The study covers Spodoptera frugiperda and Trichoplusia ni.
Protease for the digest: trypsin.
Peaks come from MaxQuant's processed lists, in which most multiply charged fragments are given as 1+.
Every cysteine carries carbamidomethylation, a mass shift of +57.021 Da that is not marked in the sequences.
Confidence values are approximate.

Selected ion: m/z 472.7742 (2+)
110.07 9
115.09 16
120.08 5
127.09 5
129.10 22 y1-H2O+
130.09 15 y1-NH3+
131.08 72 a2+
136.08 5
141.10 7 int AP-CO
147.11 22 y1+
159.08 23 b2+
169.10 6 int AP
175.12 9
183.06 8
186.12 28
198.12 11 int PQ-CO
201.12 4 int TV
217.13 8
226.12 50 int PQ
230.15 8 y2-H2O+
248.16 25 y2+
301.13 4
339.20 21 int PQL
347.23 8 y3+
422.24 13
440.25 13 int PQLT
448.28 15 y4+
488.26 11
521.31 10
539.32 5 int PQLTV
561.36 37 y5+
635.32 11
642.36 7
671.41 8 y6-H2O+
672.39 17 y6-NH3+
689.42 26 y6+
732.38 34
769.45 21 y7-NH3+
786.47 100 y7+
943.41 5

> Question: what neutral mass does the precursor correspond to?
That works out to 943.534 Da: (m/z − 1.00728) × 2.

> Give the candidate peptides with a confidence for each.
SAPQLTVTK [0.99]